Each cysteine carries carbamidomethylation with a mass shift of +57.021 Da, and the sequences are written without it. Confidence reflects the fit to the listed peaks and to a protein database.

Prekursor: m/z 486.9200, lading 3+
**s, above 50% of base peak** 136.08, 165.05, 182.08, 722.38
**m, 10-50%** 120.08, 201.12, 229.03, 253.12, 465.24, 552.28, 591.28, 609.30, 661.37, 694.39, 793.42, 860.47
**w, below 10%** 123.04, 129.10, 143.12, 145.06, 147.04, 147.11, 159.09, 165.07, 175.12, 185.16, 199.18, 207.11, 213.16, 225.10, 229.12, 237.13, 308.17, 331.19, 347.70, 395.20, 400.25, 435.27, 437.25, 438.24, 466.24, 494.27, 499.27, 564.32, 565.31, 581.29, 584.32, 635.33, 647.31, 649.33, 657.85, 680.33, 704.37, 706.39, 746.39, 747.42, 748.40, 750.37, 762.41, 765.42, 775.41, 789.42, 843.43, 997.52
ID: GSFGLHAQPEFLR (prob. 99%)
Chemical formula: C67H99N19O18 | Monoisotopic mass: 1457.7415 Da | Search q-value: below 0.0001 | Organism: Homo sapiens | Neutral mass: 1457.738 Da
Fragment matches: 175.12 (y1), 435.27 (y3), 564.32 (y4), 661.37 (y5), 331.19 (y5^2), 789.42 (y6), 860.47 (y7), 997.52 (y8), 499.27 (y8^2), 584.32 (y10^2), 657.85 (y11^2), 145.06 (b2), 843.43 (y7-17), 649.33 (y11-17^2), 581.29 (b6-18), 120.08 (imm F)

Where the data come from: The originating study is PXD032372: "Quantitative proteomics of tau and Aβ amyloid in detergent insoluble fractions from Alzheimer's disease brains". Species: Homo sapiens. Conditions of this sample: material: frontal cortex; clinical group: Alzheimer's disease. The digesting enzyme was trypsin. Data were collected with HCD fragmentation on Orbitrap Eclipse.